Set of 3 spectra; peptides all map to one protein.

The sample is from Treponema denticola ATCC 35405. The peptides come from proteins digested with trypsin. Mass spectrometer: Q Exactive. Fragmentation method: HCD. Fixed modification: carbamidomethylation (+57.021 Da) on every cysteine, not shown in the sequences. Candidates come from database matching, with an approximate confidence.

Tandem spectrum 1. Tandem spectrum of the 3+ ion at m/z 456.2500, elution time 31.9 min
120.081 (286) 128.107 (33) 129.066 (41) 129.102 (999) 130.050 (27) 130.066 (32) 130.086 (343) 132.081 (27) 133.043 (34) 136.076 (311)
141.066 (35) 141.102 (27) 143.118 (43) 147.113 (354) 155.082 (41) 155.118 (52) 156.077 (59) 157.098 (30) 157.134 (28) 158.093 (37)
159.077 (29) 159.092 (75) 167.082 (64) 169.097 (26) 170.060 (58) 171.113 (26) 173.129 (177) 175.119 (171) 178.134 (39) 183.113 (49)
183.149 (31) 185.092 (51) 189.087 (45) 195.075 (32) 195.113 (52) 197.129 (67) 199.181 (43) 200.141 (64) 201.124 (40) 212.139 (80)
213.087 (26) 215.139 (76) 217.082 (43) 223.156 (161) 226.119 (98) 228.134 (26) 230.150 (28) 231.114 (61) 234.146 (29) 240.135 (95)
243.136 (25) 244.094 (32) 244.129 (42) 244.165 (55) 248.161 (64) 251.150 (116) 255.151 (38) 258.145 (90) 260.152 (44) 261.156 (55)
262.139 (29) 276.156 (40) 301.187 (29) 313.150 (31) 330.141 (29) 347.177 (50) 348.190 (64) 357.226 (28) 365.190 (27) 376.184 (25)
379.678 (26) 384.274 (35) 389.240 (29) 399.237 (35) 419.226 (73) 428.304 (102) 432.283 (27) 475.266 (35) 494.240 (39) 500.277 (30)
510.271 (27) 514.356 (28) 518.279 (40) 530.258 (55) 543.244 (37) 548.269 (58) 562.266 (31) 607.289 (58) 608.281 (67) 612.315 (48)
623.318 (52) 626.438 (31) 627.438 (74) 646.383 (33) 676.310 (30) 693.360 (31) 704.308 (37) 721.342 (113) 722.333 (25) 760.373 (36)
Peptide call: HINENLKEIEK
Reliability: 99%
Fragment matches: 129.102 y1-H2O, 147.113 y1, 130.086 y1-NH3, 223.156 a2, 251.150 b2, 258.145 y2-H2O, 608.281 b5, 347.177 b3-H2O, 276.156 y2, 518.279 y4, 494.240 b4, 646.383 y5, 130.066 y2-NH3 2+, 500.277 y4-H2O, 389.240 y3, 365.190 b3

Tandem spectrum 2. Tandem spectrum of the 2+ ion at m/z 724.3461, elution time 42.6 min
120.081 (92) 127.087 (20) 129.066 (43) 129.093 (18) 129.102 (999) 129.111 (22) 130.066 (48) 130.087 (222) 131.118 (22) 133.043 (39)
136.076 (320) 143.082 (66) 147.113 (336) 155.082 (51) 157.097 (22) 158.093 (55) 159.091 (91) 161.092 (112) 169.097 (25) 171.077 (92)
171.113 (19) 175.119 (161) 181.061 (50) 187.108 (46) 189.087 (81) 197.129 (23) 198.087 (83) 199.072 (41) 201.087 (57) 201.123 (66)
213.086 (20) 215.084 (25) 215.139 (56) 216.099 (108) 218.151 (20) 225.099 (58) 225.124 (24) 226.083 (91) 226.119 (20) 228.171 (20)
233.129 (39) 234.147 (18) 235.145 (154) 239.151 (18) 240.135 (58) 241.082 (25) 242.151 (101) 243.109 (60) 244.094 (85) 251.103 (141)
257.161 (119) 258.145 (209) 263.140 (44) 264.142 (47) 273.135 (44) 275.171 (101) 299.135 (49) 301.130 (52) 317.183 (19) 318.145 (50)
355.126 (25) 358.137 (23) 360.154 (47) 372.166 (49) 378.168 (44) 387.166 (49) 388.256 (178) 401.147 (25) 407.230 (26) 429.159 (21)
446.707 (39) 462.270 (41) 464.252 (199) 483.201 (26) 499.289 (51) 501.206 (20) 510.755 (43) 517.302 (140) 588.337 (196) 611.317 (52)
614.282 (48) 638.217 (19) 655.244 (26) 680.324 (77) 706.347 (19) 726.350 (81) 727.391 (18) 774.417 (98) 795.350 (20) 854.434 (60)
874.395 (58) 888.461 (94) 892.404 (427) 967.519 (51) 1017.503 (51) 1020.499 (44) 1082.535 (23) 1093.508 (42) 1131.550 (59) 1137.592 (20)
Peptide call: TSQNENWAELQK
Reliability: 99%
Fragment matches: 129.102 y1-H2O, 147.113 y1, 130.087 y1-NH3, 258.145 y2-NH3, 588.337 y5, 388.256 y3, 517.302 y4, 257.161 y2-H2O, 161.092 a2, 275.171 y2, 774.417 y6, 888.461 y7, 171.077 b2-H2O, 159.091 imm(W), 189.087 b2, 1131.550 y9, 499.289 y4-H2O, 1017.503 y8, 372.166 NWA internal, 387.166 WAE internal, 299.135 b3-H2O, 358.137 NEN internal

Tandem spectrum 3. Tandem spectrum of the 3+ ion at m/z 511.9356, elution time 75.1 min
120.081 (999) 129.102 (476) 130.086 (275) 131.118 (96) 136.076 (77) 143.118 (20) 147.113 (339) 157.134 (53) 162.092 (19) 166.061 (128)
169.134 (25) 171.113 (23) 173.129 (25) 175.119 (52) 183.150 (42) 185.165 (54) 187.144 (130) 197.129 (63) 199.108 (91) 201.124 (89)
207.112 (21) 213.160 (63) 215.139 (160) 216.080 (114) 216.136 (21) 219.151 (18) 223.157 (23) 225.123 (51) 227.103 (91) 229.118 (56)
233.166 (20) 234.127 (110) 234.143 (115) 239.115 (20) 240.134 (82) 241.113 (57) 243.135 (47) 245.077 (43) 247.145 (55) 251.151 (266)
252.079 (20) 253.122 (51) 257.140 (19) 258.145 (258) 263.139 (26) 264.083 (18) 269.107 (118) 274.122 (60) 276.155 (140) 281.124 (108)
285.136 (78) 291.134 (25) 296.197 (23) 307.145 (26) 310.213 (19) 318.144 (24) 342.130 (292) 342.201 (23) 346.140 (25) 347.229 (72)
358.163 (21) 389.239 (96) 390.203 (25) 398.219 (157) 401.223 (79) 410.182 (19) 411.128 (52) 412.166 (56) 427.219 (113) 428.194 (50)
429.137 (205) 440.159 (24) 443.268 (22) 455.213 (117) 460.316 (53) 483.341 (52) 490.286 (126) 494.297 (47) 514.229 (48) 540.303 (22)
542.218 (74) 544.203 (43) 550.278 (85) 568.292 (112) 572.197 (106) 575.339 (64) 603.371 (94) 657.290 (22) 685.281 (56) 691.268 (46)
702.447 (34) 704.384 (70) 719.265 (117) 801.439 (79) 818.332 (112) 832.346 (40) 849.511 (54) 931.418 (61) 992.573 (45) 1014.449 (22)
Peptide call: IHFSTFPEDILSK
Reliability: 99%
Fragment matches: 120.081 imm(F), 129.102 y1-H2O, 147.113 y1, 342.130 PED internal, 130.086 y1-NH3, 251.151 b2, 398.219 b3, 455.213 PEDI internal, 234.143 y2, 568.292 b5-H2O, 234.127 b4-H2O 2+, 401.223 y7 2+, 801.439 y7, 347.229 y3, 704.384 y6, 575.339 y5, 460.316 y4, 223.157 a2, 342.201 DIL internal, 216.136 y2-H2O, 358.163 EDI internal

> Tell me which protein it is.
Uncharacterized protein (TDE_2611, Q73JG4).

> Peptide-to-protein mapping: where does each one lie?
HINENLKEIEK (45-55), IHFSTFPEDILSK (120-132), TSQNENWAELQK (341-352).

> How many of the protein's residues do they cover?
They cover 5% of the protein, 36 of its 739 residues.